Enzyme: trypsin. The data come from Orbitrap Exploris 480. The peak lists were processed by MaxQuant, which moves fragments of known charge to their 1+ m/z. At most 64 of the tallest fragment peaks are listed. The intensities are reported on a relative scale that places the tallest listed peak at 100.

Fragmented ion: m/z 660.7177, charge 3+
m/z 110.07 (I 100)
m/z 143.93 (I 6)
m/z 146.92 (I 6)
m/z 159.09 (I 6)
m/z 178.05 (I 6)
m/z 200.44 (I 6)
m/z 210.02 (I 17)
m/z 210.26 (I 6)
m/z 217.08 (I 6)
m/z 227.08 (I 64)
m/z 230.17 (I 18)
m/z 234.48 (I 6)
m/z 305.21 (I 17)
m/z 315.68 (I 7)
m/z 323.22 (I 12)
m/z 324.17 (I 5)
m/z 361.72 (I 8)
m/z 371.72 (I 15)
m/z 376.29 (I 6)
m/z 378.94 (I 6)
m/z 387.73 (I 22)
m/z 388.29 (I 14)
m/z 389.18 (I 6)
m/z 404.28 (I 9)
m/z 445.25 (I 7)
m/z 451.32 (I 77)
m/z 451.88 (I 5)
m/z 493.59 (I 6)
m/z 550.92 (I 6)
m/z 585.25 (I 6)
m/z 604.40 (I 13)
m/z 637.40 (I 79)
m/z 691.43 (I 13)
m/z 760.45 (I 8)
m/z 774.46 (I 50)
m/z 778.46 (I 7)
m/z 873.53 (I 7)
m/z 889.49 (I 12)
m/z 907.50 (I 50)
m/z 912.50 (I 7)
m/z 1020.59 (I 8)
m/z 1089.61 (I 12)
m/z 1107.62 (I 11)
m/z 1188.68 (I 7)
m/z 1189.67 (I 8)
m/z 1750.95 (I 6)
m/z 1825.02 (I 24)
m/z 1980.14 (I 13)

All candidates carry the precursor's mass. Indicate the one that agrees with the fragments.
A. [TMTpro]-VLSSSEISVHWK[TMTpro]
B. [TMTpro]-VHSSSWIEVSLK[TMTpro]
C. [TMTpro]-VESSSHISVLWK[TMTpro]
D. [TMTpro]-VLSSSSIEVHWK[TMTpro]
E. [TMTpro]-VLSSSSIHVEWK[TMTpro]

A = [TMTpro]-VLSSSEISVHWK[TMTpro].

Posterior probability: 99%
Peak annotations:
451.32 y1+
637.40 y2+
774.46 y3+
387.73 y3++
873.53 y4+
404.28 b1+
604.40 b3+
691.43 b4+
778.46 b5+
907.50 b6+
1020.59 b7+
1107.62 b8+
760.45 b5-H2O+
889.49 b6-H2O+
1089.61 b8-H2O+
1188.68 b9-H2O+
376.29 a1+
1980.14 prec+
217.08 int SE
324.17 int SVH
110.07 immonium H
159.09 immonium W
305.21 tag ion